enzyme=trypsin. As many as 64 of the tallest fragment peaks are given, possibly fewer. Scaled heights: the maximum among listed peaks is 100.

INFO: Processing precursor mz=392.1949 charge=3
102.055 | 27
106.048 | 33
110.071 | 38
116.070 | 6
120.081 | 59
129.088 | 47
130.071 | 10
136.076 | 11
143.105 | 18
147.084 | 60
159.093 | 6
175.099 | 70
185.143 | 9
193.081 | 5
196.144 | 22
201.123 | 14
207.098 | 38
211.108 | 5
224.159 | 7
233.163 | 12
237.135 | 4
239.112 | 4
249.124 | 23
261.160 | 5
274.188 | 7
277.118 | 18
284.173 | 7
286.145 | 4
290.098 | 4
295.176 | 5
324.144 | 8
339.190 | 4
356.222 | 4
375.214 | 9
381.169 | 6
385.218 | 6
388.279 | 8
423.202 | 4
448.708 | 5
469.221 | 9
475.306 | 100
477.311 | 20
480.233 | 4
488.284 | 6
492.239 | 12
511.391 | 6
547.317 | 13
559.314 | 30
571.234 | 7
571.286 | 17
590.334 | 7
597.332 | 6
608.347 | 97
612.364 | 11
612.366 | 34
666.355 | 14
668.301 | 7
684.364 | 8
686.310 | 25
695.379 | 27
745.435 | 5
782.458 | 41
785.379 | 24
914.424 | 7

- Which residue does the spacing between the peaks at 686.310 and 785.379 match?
  The gap comes to 99.069. The residue that fits is valine (V), residue mass 99.068.

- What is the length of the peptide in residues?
  10 residues in total.

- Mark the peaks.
  284.173 is y2, 385.218 is y3, 571.286 is y5, 286.145 is y5^2+, 686.310 is y6, 785.379 is y7, 914.424 is y8, 261.160 is b2, 249.124 is y4-NH3^2+, 668.301 is y6-H2O, 448.708 is y8-H2O^2+, 233.163 is a2, 102.055 is immonium E, 110.071 is immonium H, 120.081 is immonium F

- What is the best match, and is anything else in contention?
  IFEVDGETHK (99%)